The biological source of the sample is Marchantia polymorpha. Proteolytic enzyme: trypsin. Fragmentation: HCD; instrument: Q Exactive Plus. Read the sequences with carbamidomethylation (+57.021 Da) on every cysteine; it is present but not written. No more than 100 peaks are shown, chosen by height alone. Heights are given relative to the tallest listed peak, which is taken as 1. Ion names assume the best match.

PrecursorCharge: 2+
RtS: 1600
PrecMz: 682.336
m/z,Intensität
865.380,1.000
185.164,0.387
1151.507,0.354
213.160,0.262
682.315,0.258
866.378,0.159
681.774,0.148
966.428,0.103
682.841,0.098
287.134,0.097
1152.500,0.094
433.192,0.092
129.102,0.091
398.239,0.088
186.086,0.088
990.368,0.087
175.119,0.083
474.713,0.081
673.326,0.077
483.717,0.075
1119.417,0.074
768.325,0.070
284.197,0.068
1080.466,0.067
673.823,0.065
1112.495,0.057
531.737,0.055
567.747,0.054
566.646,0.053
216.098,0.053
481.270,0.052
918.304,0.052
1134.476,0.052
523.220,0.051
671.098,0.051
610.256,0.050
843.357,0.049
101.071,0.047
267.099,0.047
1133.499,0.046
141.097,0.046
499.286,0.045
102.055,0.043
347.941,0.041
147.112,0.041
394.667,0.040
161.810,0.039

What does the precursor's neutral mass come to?
1362.657 Da; that is (m/z − 1.00728) times 2.

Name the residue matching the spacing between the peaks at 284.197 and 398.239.
Here the gap is 114.042, a match for asparagine (N) with its residue mass of 114.043.

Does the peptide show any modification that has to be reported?
No modifications to list.

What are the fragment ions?
175.119: y1 +R, 523.220: y4 +CTS, 610.256: y5 +S, 768.325: y7 +GT, 865.380: y8 +P, 433.192: y8^2+, 966.428: y9 +T, 483.717: y9^2+, 1080.466: y10 +N, 1151.507: y11 +A, 213.160: b2 +IV, 284.197: b3 +A, 398.239: b4 +N, 499.286: b5 +T, 474.713: y9-H2O^2+, 531.737: y10-H2O^2+, 1133.499: y11-H2O, 1134.476: y11-NH3, 567.747: y11-NH3^2+, 481.270: b5-H2O, 185.164: a2, 673.326: prec-H2O^2+, 186.086: int AN, 216.098: int NT, 287.134: int ANT, 673.823: prec-H2O^2+ isotope, 866.378: y8 isotope

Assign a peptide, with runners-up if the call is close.
1) IVANTPGTSCTSR, probability 0.99

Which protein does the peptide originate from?
Pentacotripeptide-repeat region of PRORP domain-containing protein (AXG93_4102s1040, A0A176VYQ6), residues 394 to 406.